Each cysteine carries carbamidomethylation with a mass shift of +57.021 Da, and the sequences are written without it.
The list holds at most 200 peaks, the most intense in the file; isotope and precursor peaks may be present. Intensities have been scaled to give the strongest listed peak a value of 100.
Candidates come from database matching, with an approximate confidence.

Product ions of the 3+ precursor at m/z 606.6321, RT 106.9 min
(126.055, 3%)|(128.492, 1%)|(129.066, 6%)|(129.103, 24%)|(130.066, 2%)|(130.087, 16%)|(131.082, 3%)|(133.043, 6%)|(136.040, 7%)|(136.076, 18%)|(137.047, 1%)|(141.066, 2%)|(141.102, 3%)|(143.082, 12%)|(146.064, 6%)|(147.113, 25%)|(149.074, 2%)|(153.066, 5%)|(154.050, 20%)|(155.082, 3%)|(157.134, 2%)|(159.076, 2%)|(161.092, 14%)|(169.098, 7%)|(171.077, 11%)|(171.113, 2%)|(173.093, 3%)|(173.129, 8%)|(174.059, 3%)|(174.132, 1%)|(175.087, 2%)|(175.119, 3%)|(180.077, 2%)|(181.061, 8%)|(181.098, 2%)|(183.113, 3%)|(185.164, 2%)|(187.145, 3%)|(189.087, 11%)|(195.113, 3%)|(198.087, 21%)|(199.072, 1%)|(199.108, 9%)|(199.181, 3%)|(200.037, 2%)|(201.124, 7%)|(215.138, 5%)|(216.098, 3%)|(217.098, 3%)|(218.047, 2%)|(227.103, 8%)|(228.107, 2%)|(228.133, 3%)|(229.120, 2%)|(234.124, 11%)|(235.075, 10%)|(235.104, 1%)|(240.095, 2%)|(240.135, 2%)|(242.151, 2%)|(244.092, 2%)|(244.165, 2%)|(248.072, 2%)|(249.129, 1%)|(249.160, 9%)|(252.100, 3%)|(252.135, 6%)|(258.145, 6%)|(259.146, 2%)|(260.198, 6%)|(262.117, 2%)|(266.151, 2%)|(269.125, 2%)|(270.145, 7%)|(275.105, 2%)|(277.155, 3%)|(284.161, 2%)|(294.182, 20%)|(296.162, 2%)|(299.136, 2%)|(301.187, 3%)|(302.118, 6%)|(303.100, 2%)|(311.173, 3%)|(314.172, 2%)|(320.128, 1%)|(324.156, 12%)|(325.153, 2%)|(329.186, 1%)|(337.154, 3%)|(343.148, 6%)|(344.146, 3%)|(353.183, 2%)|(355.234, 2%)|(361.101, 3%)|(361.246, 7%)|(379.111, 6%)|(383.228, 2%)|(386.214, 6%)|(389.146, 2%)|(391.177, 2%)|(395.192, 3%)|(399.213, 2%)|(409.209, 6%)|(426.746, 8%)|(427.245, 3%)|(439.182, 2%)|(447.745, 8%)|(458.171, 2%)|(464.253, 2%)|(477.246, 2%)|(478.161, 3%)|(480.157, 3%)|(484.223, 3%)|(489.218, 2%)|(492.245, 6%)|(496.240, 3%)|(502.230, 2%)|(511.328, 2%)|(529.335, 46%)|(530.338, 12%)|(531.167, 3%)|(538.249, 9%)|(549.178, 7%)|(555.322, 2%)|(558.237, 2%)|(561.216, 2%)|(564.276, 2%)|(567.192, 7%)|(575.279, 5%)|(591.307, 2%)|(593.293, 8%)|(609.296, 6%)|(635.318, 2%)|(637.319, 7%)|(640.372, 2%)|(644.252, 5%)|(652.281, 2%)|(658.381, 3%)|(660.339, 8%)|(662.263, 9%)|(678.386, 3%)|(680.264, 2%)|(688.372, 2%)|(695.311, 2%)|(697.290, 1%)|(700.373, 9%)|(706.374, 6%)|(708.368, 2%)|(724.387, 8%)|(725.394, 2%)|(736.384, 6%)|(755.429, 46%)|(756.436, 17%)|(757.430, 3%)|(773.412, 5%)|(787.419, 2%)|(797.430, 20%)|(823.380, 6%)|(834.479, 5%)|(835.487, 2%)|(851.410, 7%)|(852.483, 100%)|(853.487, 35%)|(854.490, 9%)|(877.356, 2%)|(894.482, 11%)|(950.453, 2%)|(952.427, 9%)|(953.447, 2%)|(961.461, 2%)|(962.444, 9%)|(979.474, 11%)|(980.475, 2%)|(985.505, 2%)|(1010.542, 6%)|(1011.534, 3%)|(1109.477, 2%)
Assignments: y(1) +K (147.113), y(2) +L (260.198), y(3) +T (361.246), y(5) +PA (529.335), y(6) +E (658.381), y(7) +P (755.429), y(8) +P (852.483), y(8)^2+ (426.746), y(10) +SA (1010.542), b(2) +TS (189.087), b(3) +M (320.128), b(4) +C (480.157), b(5) +S (567.192), y(1)-H2O (129.103), y(1)-NH3 (130.087), y(5)-H2O (511.328), y(6)-H2O (640.372), y(8)-H2O (834.479), b(2)-H2O (171.077), b(3)-H2O (302.118), b(5)-H2O (549.178), b(6)-H2O (662.263), b(8)-H2O (877.356), a(2) (161.092), internal PAT-H2O (252.135), internal APP (266.151), internal PAT (270.145), internal PPE (324.156), internal SAPP (353.183), internal SMC-H2O (361.101), internal SMC (379.111), internal PATL (383.228), internal APPE (395.192), internal PPEPA (492.245), internal PEPAT (496.240), internal PPEPAT (593.293), C(cam) immonium (133.043), y(8)^2+ isotope (427.245), y(5) isotope (530.338), y(7) isotope (756.436), y(8)-H2O isotope (835.487), y(8) isotope (853.487), y(8) 2nd isotope (854.490)
Best hit: TSMCSIQSAPPEPATLK (confidence 0.99)
Theoretical neutral mass: 1816.8699 Da
Error: +2.5 ppm
Intensity explained: 47%
Cleavages seen: 12 of 16
Order taken from the database: T1-S2, I6-Q7, S8-A9, P13-A14

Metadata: The origin of the sample is Homo sapiens. Recorded for this sample: material: cell line; strain: CAOV3. Protease: trypsin. The fragmentation method was HCD.